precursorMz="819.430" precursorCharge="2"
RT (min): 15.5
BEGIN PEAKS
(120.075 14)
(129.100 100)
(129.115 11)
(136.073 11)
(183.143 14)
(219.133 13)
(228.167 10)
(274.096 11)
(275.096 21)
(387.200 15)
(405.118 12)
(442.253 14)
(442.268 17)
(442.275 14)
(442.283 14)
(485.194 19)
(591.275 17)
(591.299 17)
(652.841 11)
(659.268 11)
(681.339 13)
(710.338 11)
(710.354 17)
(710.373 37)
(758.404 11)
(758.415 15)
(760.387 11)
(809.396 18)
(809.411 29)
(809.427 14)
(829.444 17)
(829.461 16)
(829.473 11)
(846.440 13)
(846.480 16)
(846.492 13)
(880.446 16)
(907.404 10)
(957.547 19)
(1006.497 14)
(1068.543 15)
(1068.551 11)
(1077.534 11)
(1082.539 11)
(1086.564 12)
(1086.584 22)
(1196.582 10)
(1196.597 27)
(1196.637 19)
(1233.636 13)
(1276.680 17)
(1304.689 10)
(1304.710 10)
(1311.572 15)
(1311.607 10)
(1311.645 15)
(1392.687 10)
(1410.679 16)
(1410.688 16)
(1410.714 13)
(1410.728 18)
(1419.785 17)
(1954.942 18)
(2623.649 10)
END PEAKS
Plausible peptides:
* KVVDNTTAKEFADSL: 0.99
Elemental formula: C71H116N18O26; Theoretical neutral mass: 1636.8308 Da; Explained intensity: 27%; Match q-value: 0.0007; Observed mass: 1636.845 Da; Residues whose order the peaks leave open: K1-V2, S14-L15
Marked peaks:
BEGIN PEAKS
(120.075 14) "unknown"
(129.100 100) "unknown"
(129.115 11) "unknown"
(136.073 11) "unknown"
(183.143 14) "unknown"
(219.133 13) "y2"
(228.167 10) "b2"
(274.096 11) "unknown"
(275.096 21) "unknown"
(387.200 15) "unknown"
(405.118 12) "unknown"
(442.253 14) "unknown"
(442.268 17) "b4"
(442.275 14) "unknown"
(442.283 14) "unknown"
(485.194 19) "unknown"
(591.275 17) "unknown"
(591.299 17) "unknown"
(652.841 11) "b12++"
(659.268 11) "unknown"
(681.339 13) "unknown"
(710.338 11) "unknown"
(710.354 17) "b13++"
(710.373 37) "unknown"
(758.404 11) "b7"
(758.415 15) "unknown"
(760.387 11) "unknown"
(809.396 18) "unknown"
(809.411 29) "y7"
(809.427 14) "unknown"
(829.444 17) "b8"
(829.461 16) "unknown"
(829.473 11) "unknown"
(846.440 13) "unknown"
(846.480 16) "unknown"
(846.492 13) "unknown"
(880.446 16) "y8"
(907.404 10) "unknown"
(957.547 19) "b9"
(1006.497 14) "unknown"
(1068.543 15) "unknown"
(1068.551 11) "unknown"
(1077.534 11) "unknown"
(1082.539 11) "y10"
(1086.564 12) "unknown"
(1086.584 22) "b10"
(1196.582 10) "y11"
(1196.597 27) "unknown"
(1196.637 19) "unknown"
(1233.636 13) "b11"
(1276.680 17) "a12"
(1304.689 10) "b12"
(1304.710 10) "unknown"
(1311.572 15) "unknown"
(1311.607 10) "y12"
(1311.645 15) "unknown"
(1392.687 10) "y13-H2O"
(1410.679 16) "y13"
(1410.688 16) "unknown"
(1410.714 13) "unknown"
(1410.728 18) "unknown"
(1419.785 17) "unknown"
(1954.942 18) "unknown"
(2623.649 10) "unknown"
END PEAKS

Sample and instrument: This one is from Homo sapiens. Recorded for this sample: run type: fraction series; strain: IHW09060; material: HLA-homozygous B lymphoblastoid cells; medium: RPMI with 15% fetal bovine serum and sodium pyruvate; extract: HLA-DQ-bound peptides (SPVL3 antibody affinity eluate); fraction: RP-HPLC fraction 21. Data were acquired on peptides that had not been treated with a protease. Spectra from TripleTOF 5600.